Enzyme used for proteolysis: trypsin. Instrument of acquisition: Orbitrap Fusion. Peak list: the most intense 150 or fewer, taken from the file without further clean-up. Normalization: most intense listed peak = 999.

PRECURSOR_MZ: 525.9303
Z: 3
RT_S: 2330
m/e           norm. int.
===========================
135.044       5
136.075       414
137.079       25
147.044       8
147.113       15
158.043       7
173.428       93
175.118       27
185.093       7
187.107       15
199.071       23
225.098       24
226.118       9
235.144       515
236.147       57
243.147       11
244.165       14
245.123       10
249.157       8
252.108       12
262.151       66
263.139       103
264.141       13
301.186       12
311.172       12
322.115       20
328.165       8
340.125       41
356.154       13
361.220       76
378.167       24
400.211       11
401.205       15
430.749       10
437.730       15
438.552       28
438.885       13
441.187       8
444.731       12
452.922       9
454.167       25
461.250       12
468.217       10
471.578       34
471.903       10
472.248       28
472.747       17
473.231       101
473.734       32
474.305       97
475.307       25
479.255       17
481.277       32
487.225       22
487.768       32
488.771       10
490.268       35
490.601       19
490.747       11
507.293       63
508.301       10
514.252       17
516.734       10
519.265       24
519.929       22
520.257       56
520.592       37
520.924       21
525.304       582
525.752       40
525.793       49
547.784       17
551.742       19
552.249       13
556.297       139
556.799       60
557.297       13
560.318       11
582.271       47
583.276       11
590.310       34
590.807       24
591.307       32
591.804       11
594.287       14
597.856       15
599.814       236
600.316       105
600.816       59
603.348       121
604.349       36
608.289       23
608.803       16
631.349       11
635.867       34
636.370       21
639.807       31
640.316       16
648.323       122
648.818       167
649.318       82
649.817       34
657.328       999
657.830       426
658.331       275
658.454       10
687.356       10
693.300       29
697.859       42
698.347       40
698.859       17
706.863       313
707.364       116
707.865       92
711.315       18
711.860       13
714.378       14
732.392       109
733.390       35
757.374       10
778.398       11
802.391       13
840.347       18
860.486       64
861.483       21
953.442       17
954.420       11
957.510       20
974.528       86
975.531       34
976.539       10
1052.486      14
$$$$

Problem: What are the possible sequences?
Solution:
1) YVDSHNKEELVSR - 0.99

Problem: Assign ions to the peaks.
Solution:
136.075: Y immonium
137.079: Y immonium iso1
175.118: y(1)
187.107: int VS
225.098: int SH
235.144: a(2)
236.147: a(2) iso1
243.147: int NK
245.123: y(2)-NH3
252.108: int HN
262.151: y(2)
263.139: b(2)
264.141: b(2) iso1
322.115: int DSH-H2O
340.125: int DSH
361.220: y(3)
378.167: b(3)
400.211: y(10)+++
430.749: y(7)++
438.552: y(11)+++
438.885: y(11)+++ iso1
454.167: int DSHN
471.578: y(12)+++
474.305: y(4)
475.307: y(4) iso1
479.255: y(8)-NH3++
487.225: b(8)++
487.768: y(8)++
519.929: precursor-H2O+++
520.257: precursor-NH3+++
520.592: precursor-NH3+++ iso1
520.924: precursor-NH3+++ iso2
547.784: y(9)-NH3++
551.742: b(9)++
552.249: b(9)++ iso1
556.297: y(9)++
556.799: y(9)++ iso1
557.297: y(9)++ iso2
599.814: y(10)++
600.316: y(10)++ iso1
600.816: y(10)++ iso2
603.348: y(5)
604.349: y(5) iso1
608.289: b(10)++
648.323: y(11)-H2O++
648.818: b(11)-H2O++
649.318: b(11)-H2O++ iso1
649.817: b(11)-H2O++ iso2
657.328: y(11)++
657.830: y(11)++ iso1
658.331: y(11)++ iso2
697.859: y(12)-H2O++
698.347: y(12)-NH3++
706.863: y(12)++
707.364: y(12)++ iso1
707.865: y(12)++ iso2
714.378: y(6)-H2O
732.392: y(6)
733.390: y(6) iso1
860.486: y(7)
861.483: y(7) iso1
957.510: y(8)-NH3
974.528: y(8)
975.531: y(8) iso1
976.539: y(8) iso2